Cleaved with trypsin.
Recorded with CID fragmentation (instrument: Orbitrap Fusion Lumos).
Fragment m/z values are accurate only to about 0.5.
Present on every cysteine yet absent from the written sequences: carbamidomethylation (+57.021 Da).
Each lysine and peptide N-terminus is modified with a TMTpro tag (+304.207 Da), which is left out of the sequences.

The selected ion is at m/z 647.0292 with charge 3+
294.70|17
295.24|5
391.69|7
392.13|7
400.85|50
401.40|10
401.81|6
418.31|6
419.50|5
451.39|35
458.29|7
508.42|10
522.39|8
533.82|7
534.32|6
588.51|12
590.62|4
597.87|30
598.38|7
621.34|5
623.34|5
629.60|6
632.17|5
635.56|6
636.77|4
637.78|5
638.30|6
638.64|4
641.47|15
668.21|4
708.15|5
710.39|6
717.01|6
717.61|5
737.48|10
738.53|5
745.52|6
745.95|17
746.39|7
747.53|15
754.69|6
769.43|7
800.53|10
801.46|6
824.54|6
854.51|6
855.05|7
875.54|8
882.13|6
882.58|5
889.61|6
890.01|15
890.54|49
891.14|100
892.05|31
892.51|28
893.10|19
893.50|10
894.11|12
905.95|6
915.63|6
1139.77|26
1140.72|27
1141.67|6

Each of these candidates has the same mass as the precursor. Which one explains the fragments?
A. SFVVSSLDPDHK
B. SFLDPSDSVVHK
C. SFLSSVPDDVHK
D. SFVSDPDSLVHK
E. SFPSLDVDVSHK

A, which is SFVVSSLDPDHK.

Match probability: 0.99
Labelled peaks:
451.39,y(1)
588.51,y(2)
294.70,y(2)++
800.53,y(4)
400.85,y(4)++
915.63,y(5)
458.29,y(5)++
737.48,b(4)
824.54,b(5)
1139.77,b(8)
641.47,parent-H2O+++
738.53,b(4) isotope
801.46,y(4) isotope